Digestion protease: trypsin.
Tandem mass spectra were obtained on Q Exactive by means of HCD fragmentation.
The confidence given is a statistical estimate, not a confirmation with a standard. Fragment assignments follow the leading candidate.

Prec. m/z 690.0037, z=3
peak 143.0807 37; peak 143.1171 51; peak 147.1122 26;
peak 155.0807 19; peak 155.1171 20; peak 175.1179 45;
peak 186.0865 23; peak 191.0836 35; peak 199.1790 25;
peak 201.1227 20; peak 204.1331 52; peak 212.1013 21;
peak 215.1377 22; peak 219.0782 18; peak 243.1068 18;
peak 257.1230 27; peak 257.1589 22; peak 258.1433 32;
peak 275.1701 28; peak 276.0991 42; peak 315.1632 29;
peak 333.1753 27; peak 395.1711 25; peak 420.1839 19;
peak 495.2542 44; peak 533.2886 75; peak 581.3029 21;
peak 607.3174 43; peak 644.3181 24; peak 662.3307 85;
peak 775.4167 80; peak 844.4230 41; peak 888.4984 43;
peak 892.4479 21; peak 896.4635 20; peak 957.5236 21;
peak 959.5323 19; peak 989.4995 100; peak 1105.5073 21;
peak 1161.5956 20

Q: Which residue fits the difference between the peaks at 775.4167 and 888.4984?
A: gap=113.0817; residue=leucine or isoleucine (L/I); residue mass=113.0841

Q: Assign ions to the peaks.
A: 147.1122 = y1, 204.1331 = y2, 333.1753 = y3, 533.2886 = y5, 662.3307 = y6, 775.4167 = y7, 888.4984 = y8, 959.5323 = y9, 186.0865 = b3, 257.1230 = b4, 420.1839 = b5, 315.1632 = y3-H2O, 258.1433 = y5-H2O^2, 644.3181 = y6-H2O, 201.1227 = internal-SL

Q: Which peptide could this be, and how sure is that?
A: GAGAYIC[Carbamidomethyl]GEETALIESLEGK 0.99

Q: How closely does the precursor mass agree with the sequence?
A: Since the calculated m/z is 690.0016, the error works out to +3.0 ppm.